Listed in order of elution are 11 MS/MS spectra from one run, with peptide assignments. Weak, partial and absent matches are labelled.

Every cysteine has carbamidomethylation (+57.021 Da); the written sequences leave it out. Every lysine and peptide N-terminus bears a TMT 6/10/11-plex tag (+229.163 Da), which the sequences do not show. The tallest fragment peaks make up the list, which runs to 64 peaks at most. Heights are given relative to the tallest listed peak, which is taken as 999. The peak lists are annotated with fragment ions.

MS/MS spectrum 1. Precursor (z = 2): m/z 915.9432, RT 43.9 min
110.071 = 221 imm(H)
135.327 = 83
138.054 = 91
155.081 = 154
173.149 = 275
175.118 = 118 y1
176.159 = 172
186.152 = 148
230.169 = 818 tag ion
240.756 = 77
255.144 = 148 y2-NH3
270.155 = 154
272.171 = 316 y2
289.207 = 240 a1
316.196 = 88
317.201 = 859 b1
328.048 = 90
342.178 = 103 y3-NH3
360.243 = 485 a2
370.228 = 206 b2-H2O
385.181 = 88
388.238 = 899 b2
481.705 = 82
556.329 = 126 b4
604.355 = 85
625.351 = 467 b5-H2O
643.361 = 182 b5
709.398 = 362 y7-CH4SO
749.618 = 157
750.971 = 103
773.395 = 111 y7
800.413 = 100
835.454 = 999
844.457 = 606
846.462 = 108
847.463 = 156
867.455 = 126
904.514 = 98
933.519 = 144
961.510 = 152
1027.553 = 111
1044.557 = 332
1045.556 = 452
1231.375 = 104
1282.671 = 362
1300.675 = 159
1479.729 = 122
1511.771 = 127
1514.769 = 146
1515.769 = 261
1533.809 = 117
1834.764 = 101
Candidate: SAPASPT(ph)HPGLM(ox)SPR
ID confidence: very likely
Not ruled out: SAPAS(ph)PTHPGLM(ox)SPR - long shot
The doubt is over which residue is modified.

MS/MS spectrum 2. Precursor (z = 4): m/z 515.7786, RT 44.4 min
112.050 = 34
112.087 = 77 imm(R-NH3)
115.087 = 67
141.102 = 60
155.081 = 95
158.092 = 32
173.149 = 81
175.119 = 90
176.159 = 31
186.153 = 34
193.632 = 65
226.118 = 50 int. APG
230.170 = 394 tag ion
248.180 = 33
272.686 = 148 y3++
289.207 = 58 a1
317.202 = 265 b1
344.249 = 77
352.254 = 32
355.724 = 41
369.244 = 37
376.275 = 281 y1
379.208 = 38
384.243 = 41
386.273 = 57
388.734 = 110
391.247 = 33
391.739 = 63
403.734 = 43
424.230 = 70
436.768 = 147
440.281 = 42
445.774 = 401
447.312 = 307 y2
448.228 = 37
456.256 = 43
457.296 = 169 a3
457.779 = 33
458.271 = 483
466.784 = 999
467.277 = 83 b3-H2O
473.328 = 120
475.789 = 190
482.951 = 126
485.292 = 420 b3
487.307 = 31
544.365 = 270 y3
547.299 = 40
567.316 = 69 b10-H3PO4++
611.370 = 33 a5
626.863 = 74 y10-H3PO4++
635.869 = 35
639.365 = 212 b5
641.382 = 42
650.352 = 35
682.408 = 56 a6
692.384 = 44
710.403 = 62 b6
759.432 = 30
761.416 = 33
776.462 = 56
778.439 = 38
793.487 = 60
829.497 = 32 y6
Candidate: SPAPGAPTRS(ph)PSTPAK
ID confidence: likely
Not ruled out: SPAPGAPT(ph)RSPSTPAK - long shot
The doubt is over which residue is modified.

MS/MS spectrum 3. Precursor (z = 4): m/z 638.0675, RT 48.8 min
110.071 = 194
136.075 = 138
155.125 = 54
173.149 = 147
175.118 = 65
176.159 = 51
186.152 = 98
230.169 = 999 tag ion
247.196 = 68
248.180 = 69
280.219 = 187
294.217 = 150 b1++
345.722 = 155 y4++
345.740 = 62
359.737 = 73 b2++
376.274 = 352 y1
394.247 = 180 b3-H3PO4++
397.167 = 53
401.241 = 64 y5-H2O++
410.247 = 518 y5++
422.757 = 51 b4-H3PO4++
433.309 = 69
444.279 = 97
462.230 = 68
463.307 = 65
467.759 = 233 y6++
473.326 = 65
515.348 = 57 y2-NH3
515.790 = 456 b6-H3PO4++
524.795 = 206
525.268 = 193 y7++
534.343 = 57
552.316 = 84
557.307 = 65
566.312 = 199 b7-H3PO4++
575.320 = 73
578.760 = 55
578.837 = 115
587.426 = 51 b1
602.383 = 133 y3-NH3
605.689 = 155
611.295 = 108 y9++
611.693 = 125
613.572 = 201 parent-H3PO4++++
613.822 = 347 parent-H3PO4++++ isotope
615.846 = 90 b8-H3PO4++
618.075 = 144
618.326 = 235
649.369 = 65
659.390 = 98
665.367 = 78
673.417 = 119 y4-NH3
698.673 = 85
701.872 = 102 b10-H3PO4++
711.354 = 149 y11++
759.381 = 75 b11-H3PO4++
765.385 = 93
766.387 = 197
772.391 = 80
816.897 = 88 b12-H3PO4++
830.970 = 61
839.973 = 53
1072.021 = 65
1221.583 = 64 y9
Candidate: KMS(ph)GADTVGDDDEASRK
ID confidence: near certain

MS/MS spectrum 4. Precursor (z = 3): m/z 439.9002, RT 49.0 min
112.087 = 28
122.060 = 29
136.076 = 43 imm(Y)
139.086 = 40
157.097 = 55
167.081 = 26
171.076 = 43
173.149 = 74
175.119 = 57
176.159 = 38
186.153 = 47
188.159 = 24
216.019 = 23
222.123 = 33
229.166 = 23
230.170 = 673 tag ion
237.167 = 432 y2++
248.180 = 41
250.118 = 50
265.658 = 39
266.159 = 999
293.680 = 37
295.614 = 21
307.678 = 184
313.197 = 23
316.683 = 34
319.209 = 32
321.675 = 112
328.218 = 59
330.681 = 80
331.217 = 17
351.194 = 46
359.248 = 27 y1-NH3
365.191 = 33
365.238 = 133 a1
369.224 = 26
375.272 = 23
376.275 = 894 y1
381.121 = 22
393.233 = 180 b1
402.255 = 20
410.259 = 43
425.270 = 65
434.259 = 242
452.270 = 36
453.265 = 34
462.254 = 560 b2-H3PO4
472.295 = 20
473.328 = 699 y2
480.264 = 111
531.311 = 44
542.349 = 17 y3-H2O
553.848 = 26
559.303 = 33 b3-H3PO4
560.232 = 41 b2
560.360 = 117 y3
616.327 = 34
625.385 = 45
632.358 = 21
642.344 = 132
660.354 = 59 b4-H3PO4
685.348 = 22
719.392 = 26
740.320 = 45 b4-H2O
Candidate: YS(ph)PTSPK
ID confidence: near certain

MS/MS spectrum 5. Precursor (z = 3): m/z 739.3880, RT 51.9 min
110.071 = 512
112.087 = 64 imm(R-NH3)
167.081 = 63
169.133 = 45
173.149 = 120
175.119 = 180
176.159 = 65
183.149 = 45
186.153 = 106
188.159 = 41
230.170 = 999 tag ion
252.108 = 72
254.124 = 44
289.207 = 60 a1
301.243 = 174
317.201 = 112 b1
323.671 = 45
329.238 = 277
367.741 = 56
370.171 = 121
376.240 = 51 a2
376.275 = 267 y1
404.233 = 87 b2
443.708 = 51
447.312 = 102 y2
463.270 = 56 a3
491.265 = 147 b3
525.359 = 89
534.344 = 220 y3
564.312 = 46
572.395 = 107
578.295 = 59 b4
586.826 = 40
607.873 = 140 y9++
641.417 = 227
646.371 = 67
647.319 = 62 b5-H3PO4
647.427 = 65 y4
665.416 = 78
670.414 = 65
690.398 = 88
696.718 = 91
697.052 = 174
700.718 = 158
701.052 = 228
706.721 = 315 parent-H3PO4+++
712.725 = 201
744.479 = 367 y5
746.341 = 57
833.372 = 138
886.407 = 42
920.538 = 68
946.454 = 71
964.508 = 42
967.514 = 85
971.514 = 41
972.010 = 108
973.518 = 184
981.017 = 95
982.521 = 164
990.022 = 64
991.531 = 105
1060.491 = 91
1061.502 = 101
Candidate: SSSSS(ph)QESLNRPLSAK
ID confidence: likely
Not ruled out: SSSS(ph)SQESLNRPLSAK - long shot; SSSSSQES(ph)LNRPLSAK - long shot
The doubt is over which residue is modified.

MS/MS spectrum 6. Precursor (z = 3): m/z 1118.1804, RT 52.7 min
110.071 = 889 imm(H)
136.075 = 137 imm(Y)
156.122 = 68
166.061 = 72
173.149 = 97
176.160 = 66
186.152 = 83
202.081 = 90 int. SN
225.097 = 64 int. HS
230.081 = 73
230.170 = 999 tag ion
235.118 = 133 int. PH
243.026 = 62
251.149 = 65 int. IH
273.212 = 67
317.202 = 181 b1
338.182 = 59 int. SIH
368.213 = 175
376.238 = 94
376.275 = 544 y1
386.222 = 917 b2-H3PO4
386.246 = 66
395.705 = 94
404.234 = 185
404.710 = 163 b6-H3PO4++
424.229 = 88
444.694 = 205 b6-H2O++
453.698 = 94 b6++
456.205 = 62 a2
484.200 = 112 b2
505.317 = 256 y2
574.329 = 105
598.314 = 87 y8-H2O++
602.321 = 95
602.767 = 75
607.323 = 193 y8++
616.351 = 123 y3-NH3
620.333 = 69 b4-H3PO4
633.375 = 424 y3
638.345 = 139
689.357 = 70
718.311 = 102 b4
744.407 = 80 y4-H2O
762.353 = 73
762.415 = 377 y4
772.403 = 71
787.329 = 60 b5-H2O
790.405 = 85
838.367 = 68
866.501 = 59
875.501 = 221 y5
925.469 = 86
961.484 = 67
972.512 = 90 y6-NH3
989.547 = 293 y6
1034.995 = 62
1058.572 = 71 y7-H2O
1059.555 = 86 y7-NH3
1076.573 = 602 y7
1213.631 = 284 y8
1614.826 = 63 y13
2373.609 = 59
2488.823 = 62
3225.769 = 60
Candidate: SS(ph)PHSTYYM(ox)GQSSSGGSIHSNLEQEK
ID confidence: toss-up
Not ruled out: SSPHS(ph)TYYM(ox)GQSSSGGSIHSNLEQEK - toss-up; SSPHST(ph)YYM(ox)GQSSSGGSIHSNLEQEK - long shot
The doubt is over which residue is modified.

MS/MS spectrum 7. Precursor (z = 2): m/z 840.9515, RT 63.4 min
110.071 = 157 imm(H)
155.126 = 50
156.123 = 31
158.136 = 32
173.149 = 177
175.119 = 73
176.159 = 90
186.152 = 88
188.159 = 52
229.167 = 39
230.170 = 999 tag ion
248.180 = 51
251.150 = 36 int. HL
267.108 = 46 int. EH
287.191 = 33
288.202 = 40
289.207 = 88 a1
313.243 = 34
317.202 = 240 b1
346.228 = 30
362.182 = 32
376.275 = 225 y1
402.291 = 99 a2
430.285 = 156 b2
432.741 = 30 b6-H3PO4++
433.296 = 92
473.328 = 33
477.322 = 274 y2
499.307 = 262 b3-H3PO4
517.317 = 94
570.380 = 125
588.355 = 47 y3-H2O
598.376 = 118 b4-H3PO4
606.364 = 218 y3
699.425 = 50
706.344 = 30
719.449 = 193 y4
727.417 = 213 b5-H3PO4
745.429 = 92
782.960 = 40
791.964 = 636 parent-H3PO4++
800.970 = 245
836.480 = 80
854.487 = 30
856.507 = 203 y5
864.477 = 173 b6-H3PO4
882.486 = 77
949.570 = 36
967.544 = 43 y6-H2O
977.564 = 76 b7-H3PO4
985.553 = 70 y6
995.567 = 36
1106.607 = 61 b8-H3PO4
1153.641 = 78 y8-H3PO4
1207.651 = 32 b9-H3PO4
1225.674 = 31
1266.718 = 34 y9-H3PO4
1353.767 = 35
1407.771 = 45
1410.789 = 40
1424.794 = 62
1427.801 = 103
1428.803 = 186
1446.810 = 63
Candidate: SLS(ph)VEHLETK
ID confidence: near certain

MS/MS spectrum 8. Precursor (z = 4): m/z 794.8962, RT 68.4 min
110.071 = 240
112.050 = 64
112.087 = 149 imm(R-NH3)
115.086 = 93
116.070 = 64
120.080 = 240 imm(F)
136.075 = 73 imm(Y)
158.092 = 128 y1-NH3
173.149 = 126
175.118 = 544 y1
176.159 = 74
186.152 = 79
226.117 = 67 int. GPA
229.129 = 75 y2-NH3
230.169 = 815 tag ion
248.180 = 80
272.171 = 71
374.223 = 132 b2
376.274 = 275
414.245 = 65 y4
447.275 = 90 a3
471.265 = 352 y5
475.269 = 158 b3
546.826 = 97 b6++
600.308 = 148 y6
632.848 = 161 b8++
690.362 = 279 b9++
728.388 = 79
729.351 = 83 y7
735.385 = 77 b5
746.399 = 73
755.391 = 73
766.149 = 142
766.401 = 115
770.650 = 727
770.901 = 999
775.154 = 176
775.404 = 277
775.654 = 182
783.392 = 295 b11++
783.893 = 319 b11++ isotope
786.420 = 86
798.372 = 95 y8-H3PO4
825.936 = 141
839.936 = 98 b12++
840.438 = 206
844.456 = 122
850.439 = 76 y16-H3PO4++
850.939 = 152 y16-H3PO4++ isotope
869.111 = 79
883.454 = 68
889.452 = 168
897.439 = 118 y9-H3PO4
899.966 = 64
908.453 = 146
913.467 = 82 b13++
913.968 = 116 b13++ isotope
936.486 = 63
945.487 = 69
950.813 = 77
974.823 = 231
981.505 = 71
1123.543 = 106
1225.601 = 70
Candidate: GSTPYKGDDEGIFISRVS(ph)EEGPAAR
ID confidence: very likely
Not ruled out: GSTPYKGDDEGIFIS(ph)RVSEEGPAAR - long shot
The doubt is over which residue is modified.

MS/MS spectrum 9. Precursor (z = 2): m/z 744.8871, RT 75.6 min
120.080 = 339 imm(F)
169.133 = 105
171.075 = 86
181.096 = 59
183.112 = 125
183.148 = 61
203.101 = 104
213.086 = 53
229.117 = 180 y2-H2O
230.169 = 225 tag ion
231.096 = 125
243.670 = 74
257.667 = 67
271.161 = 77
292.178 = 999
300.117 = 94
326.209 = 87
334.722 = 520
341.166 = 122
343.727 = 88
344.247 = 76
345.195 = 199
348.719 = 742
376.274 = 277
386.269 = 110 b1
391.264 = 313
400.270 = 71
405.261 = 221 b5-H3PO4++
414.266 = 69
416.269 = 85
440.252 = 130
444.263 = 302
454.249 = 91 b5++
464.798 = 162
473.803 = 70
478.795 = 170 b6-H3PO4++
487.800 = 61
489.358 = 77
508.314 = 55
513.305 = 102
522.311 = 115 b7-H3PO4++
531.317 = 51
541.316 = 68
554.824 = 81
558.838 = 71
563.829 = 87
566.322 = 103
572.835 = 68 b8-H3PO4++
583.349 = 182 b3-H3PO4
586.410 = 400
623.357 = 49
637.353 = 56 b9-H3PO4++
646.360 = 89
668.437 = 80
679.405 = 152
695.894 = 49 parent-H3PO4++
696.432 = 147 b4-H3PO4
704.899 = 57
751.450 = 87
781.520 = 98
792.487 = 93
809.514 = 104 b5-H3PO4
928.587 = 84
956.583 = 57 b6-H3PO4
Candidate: RQS(ph)ILFSTEV
ID confidence: near certain

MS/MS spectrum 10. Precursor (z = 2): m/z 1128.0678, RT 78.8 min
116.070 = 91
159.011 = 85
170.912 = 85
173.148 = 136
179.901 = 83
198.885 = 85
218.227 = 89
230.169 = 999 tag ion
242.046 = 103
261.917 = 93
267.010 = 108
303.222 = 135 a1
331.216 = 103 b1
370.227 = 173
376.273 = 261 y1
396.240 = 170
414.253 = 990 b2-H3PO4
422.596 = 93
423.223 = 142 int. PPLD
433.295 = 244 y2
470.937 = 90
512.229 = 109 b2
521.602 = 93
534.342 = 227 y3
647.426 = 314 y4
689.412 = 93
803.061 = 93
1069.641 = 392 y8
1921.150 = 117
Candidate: TT(ph)PTMSEEPPLDLTGK
ID confidence: very likely

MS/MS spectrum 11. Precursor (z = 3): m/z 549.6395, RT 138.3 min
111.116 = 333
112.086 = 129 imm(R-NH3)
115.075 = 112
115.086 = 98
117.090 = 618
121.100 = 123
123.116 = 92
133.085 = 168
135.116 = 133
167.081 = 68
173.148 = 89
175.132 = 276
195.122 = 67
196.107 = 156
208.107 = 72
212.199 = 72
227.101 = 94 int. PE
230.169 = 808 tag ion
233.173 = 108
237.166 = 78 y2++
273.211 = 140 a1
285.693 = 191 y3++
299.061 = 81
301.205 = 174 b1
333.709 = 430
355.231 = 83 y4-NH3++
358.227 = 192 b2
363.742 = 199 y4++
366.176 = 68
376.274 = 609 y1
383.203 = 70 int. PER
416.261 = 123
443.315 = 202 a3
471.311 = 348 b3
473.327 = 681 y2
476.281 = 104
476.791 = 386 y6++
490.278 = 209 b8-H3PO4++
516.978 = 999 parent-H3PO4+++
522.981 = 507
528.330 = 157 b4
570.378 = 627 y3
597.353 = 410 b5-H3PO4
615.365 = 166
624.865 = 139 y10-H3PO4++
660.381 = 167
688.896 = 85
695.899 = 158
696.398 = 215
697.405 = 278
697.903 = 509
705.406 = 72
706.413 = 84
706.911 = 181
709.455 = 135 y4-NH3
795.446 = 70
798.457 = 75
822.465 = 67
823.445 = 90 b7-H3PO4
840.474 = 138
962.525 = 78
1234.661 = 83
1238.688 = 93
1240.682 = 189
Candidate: AGLGS(ph)PERPPK
ID confidence: near certain

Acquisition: The sample comes from Homo sapiens. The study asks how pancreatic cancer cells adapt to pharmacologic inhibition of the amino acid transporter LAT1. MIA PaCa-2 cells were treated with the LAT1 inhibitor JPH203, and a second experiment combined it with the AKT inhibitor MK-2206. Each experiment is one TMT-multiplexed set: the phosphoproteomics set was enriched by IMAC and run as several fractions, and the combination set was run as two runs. The peptides come from proteins digested with trypsin. Instrument of acquisition: Q Exactive.